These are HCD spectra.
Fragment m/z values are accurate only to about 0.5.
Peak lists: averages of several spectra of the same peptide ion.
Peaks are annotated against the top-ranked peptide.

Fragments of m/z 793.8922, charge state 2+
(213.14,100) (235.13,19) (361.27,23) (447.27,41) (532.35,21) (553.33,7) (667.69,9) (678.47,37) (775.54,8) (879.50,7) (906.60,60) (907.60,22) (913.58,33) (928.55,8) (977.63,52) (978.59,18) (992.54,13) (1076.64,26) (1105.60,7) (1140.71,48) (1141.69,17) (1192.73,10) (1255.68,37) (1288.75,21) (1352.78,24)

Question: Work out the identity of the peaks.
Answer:
* 361.27 = y3 +ITK
* 678.47 = y6 +M(+15.99)GL
* 906.60 = y8 +LD
* 977.63 = y9 +A
* 1140.71 = y10 +Y
* 1255.68 = y11 +D
* 1352.78 = y12 +P
* 235.13 = b2 +AY
* 447.27 = b4 +PD
* 775.54 = y7-H2O
* 907.60 = y8 13C
* 978.59 = y9 13C
* 1141.69 = y10 13C

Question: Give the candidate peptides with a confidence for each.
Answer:
1. AYPDYALDM(+15.99)GLITK (near certain, 99%)

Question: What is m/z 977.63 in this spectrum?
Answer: Ion y9 is the peak at m/z 977.63: the last 9 residues (ALDMGLITK), charge 1+.

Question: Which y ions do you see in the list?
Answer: y3, y6, y8, y9, y10, y11 and y12.

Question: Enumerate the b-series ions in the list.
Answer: b2 and b4.